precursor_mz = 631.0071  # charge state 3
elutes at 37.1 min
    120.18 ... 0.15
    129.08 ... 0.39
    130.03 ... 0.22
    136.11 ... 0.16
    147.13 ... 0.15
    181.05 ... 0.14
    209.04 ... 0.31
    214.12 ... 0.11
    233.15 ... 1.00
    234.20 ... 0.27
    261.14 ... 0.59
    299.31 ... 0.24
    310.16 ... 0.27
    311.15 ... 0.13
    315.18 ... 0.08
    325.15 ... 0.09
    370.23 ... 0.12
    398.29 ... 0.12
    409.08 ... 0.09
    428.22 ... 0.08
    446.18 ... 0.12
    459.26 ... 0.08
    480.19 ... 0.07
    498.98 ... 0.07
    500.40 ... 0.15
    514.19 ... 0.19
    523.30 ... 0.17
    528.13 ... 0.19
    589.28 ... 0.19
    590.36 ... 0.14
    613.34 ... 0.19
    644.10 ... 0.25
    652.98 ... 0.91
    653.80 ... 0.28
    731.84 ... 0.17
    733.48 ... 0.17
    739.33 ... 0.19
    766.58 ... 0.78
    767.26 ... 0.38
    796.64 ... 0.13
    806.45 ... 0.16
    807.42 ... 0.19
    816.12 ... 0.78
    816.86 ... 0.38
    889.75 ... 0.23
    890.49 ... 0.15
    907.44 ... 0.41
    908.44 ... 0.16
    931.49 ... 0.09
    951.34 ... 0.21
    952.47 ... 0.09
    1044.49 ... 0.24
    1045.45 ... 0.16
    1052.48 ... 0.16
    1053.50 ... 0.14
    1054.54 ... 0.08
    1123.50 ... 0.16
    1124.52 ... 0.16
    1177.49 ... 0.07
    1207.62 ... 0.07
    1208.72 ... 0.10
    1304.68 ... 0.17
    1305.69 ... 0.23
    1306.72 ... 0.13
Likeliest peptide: IFVGGLPYHTTDSSLRK
Reliability: 0.99
Formula: C86H135N23O25
Intensity explained: 49%
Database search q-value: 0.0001
Order not fixed by the main ion series: G4-L6, T11-R16
Peak identities: imm F = 120.18 | y1-H2O = 129.08 | imm Y = 136.11 | y1 = 147.13 | y3^2 or b4^2 = 209.04 | a2 = 233.15 | b2 = 261.14 | y3-H2O = 398.29 | y11^2 = 652.98 | y14^2 = 766.58 | y7 = 806.45 | y15^2 = 816.12 | y16^2 = 889.75 | y8 = 907.44 | y8 13C = 908.44 | y9 = 1044.49 | y9 13C = 1045.45 | y10 = 1207.62 | y11 = 1304.68

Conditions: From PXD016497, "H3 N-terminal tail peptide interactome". The origin of the sample is Xenopus laevis. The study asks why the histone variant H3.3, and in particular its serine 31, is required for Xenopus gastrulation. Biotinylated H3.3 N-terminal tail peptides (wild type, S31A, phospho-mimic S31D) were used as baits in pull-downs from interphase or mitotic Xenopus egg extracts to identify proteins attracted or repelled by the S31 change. Sample details: material: egg extract; extract: biotinylated H3.3 N-terminal tail peptide pull-down, streptavidin beads. Proteins were subjected to digestion with trypsin. Mass spectrometer: Orbitrap Fusion. Fragmentation method: HCD. The fragment scans are low resolution (about ±0.5 m/z).